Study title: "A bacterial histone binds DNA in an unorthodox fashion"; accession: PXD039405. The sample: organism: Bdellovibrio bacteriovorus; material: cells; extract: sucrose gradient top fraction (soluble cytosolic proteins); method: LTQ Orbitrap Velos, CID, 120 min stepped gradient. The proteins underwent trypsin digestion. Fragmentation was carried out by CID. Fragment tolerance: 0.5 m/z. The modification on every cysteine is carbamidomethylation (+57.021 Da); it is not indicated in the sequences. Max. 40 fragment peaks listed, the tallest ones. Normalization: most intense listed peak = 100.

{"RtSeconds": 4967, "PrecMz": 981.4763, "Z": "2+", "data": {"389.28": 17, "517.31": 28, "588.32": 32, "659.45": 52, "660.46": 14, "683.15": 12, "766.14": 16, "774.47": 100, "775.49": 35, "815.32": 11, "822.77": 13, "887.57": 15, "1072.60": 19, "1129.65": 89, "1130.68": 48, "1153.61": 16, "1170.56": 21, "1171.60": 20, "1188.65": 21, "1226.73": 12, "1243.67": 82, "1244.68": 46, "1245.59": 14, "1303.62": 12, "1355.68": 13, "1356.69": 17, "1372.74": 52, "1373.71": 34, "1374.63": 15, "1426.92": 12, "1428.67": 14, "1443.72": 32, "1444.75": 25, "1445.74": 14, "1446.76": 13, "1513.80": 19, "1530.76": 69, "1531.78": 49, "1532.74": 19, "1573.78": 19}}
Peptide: GSSSISAENGQGIDAAQLEK
Confidence: high
Formula: C79H132N24O34; Calculated mass: 1960.9338 Da; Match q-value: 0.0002; Protein match: Uncharacterized protein (Bd2687, Q6MJT1); Position in protein: 42-61; Taxon: Bdellovibrio bacteriovorus; Neutral mass: 1960.938 Da
Identified fragments: y3 at 389.28, y4 at 517.31, y5 at 588.32, y6 at 659.45, y6 isotope at 660.46, y15++ at 766.14, y7 at 774.47, y7 isotope at 775.49, b9-H2O at 815.32, y16++ at 822.77, y8 at 887.57, y10 at 1072.60, y11 at 1129.65, y11 isotope at 1130.68, b13-H2O at 1170.56, b13 at 1188.65, y12-NH3 at 1226.73, y12 at 1243.67, y12 isotope at 1244.68, b14 at 1303.62, y13-NH3 at 1355.68, b15-H2O at 1356.69, y13 at 1372.74, y13 isotope at 1373.71, b16-NH3 at 1428.67, y14 at 1443.72, y14 isotope at 1444.75, b16 at 1445.74, b16 isotope at 1446.76, y15-NH3 at 1513.80, y15 at 1530.76, y15 isotope at 1531.78, b17 at 1573.78